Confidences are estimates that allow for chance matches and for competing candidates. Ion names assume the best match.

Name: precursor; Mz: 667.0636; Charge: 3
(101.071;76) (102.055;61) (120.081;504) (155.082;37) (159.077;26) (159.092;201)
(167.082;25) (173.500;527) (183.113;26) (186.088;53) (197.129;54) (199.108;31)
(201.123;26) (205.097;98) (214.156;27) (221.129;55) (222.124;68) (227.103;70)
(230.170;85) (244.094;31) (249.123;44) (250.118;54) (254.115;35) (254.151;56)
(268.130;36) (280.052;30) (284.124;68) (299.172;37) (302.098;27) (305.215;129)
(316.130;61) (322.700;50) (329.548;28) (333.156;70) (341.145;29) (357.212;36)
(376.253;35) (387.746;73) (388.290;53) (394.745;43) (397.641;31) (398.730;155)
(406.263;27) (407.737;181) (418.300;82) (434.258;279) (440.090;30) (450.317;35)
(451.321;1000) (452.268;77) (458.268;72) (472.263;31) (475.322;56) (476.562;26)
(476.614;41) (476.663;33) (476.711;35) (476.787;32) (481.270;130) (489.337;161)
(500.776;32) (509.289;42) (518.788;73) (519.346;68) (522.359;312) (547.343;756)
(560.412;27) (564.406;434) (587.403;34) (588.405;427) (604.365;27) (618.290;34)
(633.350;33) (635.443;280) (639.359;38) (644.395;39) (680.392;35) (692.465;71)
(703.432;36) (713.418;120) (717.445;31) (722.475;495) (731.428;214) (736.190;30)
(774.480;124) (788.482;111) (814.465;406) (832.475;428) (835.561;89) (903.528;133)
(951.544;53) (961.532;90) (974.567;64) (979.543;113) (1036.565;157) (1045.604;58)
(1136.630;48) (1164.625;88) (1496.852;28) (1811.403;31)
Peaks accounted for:
y1: 451.321
y2: 564.406
y3: 635.443
y4: 722.475
y5: 835.561
b1: 434.258
b2: 547.343
b3: 644.395
b4: 731.428
b5: 832.475
b6: 979.543
b7: 1036.565
b8: 1164.625
b4-H2O: 713.418
b5-H2O: 814.465
b6-H2O: 961.532
a1: 406.263
a2: 519.346
a4: 703.432
a6: 951.544
a8: 1136.630
int(SA): 159.077
int(LS-H2O): 183.113
int(GQ): 186.088
int(LS): 201.123
int(FG): 205.097
int(TF-CO): 221.129
int(TF): 249.123
int(GQL): 299.172
int(FGQ): 333.156
int(PSTFGQ): 618.290
Imm-Q: 101.071
Imm-E: 102.055
Imm-F: 120.081
cleaved tag: 305.215
Possible peptides: {"[TMTpro]-ELPSTFGQLSALK[TMTpro]": "99%"}
Elemental formula: C79[13C]14H153N17[15N]4O26; Theoretical neutral mass: 1998.1647 Da; Precursor error: +2.1 ppm; Explained intensity: 57%; Bond coverage: 12 of 12; From protein: Leucine-rich repeat-containing protein 57 (Lrrc57, Q9D1G5); Taxon: Mus musculus; Neutral mass: 1998.169 Da; Residues whose order the peaks leave open: none

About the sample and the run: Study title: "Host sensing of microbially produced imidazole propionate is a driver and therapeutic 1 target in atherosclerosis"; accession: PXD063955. Origin (species): Mus musculus. The peptides result from digestion with trypsin. Instrument: Orbitrap Fusion; fragmentation: HCD.